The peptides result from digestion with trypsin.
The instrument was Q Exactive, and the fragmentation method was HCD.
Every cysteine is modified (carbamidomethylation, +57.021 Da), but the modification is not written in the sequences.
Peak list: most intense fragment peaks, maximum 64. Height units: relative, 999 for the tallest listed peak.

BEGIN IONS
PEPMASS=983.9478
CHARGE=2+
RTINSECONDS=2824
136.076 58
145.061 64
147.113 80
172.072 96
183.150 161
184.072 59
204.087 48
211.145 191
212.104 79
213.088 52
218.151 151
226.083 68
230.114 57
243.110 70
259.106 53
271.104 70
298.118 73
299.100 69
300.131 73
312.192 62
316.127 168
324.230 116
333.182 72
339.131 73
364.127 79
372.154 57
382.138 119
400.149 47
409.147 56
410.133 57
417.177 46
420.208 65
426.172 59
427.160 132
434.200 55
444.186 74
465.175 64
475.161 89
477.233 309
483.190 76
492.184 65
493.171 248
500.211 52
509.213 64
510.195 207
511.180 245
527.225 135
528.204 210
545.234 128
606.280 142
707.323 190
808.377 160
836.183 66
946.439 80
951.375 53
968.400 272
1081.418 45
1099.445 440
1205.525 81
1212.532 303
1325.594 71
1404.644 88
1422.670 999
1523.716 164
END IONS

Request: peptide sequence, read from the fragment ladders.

For precursor m/z 983.9478 and charge 2+: neutral mass 1965.881 Da.

y ions read from the C-terminal end; the starting point is water plus a proton (19.018):
y1 147.113: +128.095 = K
y2 218.151: +71.038 = A
y3 333.182: +115.031 = D
y4 420.208: +87.026 = S
y5 477.233: +57.025 = G
y6 606.280: +129.047 = E
y7 707.323: +101.043 = T
y8 808.377: +101.054 = T
y9 968.400: +160.023 = C(+57.02)
y10 1099.445: +131.045 = M
y11 1212.532: +113.087 = L/I
y13 1422.670: +210.138 = perhaps L/I + P (order unknown)
y14 1523.716: +101.046 = T
From the final y ion to the whole peptide (MH+): 443.17 = a stretch that the mass alone does not identify

In the b series, reading runs from the N-terminus and begins at a proton (1.007):
b2 145.061: +144.054 = perhaps G + S (order unknown)
b4 316.127: +171.066 = perhaps G + N (order unknown)
b5 444.186: +128.059 = Q
b6 545.234: +101.048 = T

Reading, N- to C-terminus: <gap 144.054><gap 171.066>QT<gap 210.138>LMCTTEGSDAK (unresolved stretches are given as masses). Each L may be isoleucine.

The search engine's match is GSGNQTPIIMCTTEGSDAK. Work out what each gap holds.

144.054: GS, 144.053 by calculation
171.066: GN, 171.064 by calculation
210.138: PI, 210.137 by calculation
Peptide mass: 1965.877 Da (calculated).

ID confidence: 99%
Assigned peaks:
b2: 145.061
y1: 147.113
internal GN: 172.072
internal PI-CO: 183.150
b3-H2O: 184.072
internal PI: 211.145
internal QT-H2O: 212.104
y2: 218.151
internal QT: 230.114
internal NQ: 243.110
internal SGN: 259.106
b4-H2O: 298.118
b4-NH3: 299.100
internal GNQ: 300.131
internal TPI: 312.192
b4: 316.127
internal PII: 324.230
y3: 333.182
y4: 420.208
b5-H2O: 426.172
b5-NH3: 427.160
b5: 444.186
y5: 477.233
b6-H2O: 527.225
b6-NH3: 528.204
b6: 545.234
y6: 606.280
y7: 707.323
y8: 808.377
y18-H2O^2+: 946.439
y9-NH3: 951.375
y9: 968.400
y10: 1099.445
y11: 1212.532
y13-H2O: 1404.644
y13: 1422.670
y14: 1523.716